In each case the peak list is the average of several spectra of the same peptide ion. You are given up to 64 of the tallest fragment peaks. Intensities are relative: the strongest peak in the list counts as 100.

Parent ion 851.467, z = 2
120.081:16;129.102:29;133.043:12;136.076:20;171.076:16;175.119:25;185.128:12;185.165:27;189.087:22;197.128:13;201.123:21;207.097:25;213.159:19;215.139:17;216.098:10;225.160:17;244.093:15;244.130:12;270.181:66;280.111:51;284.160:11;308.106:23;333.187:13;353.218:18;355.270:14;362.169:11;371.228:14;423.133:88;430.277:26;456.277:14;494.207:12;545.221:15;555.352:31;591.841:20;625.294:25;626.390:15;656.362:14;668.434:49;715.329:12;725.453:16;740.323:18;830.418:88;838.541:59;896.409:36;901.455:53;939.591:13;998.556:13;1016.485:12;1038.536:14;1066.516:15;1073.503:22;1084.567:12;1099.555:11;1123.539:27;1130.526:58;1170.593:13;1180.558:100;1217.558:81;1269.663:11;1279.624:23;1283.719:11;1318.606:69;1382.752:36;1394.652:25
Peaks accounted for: 207.10 (y_2), 213.16 (b_2), 456.28 (b_4), 555.35 (b_5), 668.43 (b_6), 725.45 (b_7), 838.54 (b_8), 939.59 (b_9), 591.84 (b_11 2+), 656.36 (b_12 2+), 1382.75 (b_13), 189.09 (y_2-H2O), 1016.49 (y_10-H2O), 185.17 (a_2), 270.18 (internal-VIG)
Top hit: LVDKVIGITNEEAIST [0.99]
PTMs: none
Formula: C74H128N18O27
Intensity explained: 25%
Cleavages seen: 11 of 15
Stretches of unproven order: L1-V2, D3-K4, N10-E11, S15-T16

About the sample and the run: The sample is from Escherichia coli. For these spectra the fragmentation method was HCD.